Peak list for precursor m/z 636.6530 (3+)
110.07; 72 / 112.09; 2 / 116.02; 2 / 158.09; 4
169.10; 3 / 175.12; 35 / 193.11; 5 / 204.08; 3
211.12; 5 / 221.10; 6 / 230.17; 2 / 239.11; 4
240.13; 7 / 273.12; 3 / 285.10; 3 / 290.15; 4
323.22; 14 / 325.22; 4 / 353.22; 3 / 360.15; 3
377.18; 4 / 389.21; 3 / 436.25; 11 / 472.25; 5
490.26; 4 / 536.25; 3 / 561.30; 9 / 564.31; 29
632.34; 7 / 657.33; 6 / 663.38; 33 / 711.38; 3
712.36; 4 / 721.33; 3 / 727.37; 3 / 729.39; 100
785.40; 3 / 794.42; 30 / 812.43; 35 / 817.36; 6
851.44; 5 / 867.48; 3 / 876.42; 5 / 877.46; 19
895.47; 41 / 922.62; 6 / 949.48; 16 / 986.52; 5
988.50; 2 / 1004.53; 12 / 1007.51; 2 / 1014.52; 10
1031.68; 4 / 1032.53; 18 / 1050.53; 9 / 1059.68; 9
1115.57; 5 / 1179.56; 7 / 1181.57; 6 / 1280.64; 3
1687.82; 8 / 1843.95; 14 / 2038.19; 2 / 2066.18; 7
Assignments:
mz,ion
729.39,y7
110.07,H immonium
895.47,b5
812.43,y8-CH4SO
175.12,y1
663.38,b3
794.42,b4
564.31,b2
877.46,b5-H2O
1032.53,b6
949.48,y9-CH4SO
1004.53,a6
436.25,b1
1014.52,b6-H2O
561.30,y5
1050.53,y10-CH4SO
632.34,y6
240.13,PAA internal
1179.56,b7
1181.57,y11-CH4SO
221.10,TH-H2O internal
876.42,y8
211.12,TH-CO internal
472.25,y4-H2O
1115.57,b7-CH4SO
239.11,TH internal
377.18,y3
712.36,y7-NH3
490.26,y4
290.15,y2
158.09,y1-NH3
360.15,y3-NH3
711.38,y7-H2O
273.12,y2-NH3
169.10,PA internal
285.10,HM[Oxidation] internal
867.48,a5
353.22,PAAI internal
1280.64,y12-CH4SO
112.09,R-NH3 immonium
Potential peptides: {"[TMTpro]-MQVMTHM[Oxidation]PAAISDR": "firm, 99%"}
Mods: a TMTpro tag on the N-terminus and oxidation on M7 | Theoretical neutral mass: 1906.9388 Da | Intensity explained: 83% | Bonds covered: 13 of 13 | From protein: D-beta-hydroxybutyrate dehydrogenase, mitochondrial (BDH1, A0A9F5JFF0) | Protein positions: 331-344 | Species: Python bivittatus

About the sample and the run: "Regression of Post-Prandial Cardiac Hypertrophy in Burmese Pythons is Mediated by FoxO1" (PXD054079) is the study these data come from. The sample derives from Python bivittatus. Peptides were produced with trypsin as the protease. Acquisition instrument: Q Exactive HF-X. Fragment m/z values are singly charged equivalents where a charge could be assigned, and as recorded otherwise.